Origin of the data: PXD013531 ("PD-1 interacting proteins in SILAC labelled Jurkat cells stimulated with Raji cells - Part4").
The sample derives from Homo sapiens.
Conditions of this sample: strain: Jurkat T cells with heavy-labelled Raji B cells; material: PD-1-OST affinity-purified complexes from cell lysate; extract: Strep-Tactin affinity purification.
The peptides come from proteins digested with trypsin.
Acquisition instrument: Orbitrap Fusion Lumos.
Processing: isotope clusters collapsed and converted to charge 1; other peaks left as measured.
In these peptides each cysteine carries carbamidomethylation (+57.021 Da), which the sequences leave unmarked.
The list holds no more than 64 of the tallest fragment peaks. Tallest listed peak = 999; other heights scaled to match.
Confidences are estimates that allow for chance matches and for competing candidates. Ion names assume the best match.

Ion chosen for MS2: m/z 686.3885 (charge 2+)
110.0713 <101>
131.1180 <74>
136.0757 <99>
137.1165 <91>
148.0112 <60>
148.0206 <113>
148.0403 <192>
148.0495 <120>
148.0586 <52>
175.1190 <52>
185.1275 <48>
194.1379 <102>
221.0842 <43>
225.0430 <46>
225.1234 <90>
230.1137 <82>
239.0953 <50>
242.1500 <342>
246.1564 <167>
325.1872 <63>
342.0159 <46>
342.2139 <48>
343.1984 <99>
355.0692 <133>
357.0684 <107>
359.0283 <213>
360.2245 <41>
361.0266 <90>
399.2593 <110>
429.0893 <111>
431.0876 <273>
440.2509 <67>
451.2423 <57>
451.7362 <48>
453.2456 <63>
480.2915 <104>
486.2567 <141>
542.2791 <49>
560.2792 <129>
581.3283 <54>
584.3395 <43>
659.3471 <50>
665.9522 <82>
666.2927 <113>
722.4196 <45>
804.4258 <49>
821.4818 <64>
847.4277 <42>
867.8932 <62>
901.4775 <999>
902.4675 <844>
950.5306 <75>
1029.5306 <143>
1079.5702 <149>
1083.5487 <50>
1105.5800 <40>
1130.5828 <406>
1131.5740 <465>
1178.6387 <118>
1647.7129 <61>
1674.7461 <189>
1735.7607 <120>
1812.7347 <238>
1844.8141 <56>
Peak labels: 480.2915 y4; 722.4196 y6; 821.4818 y7; 950.5306 y8; 1079.5702 y9; 1178.6387 y10; 194.1379 b2; 137.1165 y1-H2O
Putative IDs:
  GK(+8.01)VEEVELPVEK(+8.01) 0.80
Neutral mass: 1370.762 Da